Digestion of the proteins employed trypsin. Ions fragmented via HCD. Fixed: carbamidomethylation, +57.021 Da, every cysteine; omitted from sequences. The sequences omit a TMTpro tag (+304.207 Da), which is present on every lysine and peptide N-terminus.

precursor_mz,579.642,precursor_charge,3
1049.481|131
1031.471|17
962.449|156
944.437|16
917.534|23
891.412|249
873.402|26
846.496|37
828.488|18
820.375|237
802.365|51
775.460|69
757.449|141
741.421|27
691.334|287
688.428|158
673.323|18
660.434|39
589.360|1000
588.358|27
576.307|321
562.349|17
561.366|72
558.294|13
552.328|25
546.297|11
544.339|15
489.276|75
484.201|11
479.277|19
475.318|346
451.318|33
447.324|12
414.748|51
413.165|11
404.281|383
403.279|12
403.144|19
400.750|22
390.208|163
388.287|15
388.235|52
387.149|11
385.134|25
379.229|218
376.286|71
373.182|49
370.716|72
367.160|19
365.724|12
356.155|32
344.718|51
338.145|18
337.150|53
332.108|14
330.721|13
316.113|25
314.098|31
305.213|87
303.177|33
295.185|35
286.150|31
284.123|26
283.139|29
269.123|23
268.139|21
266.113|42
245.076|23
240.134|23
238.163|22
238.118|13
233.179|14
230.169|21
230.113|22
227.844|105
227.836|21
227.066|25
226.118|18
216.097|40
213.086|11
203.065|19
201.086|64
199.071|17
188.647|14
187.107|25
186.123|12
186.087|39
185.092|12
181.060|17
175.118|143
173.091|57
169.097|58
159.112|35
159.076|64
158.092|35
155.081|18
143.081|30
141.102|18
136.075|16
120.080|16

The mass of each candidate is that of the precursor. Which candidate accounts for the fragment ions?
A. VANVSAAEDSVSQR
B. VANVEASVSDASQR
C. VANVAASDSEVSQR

The answer is A, VANVSAAEDSVSQR.

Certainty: almost certain, 99%
Identified fragments: 175.118 is y1, 303.177 is y2, 390.208 is y3, 489.276 is y4, 576.307 is y5, 691.334 is y6, 820.375 is y7, 891.412 is y8, 962.449 is y9, 1049.481 is y10, 404.281 is b1, 475.318 is b2, 589.360 is b3, 688.428 is b4, 775.460 is b5, 846.496 is b6, 917.534 is b7, 158.092 is y1-NH3, 286.150 is y2-NH3, 373.182 is y3-NH3, 558.294 is y5-H2O, 673.323 is y6-H2O, 802.365 is y7-H2O, 873.402 is y8-H2O, 944.437 is y9-H2O, 1031.471 is y10-H2O, 757.449 is b5-H2O, 828.488 is b6-H2O, 376.286 is a1, 447.324 is a2, 561.366 is a3, 660.434 is a4, 143.081 is int(AA), 159.076 is int(SA), 159.112 is int(VS-CO), 169.097 is int(VS-H2O), 173.091 is int(AE-CO), 186.087 is int(AN), 187.107 is int(VS), 201.086 is int(AE), 203.065 is int(DS), 216.097 is int(SQ), 227.066 is int(ED-H2O), 230.113 is int(SAA), 245.076 is int(ED), 314.098 is int(EDS-H2O), 316.113 is int(AED), 332.108 is int(EDS), 387.149 is int(AAED), 403.144 is int(AEDS), 305.213 is whole tag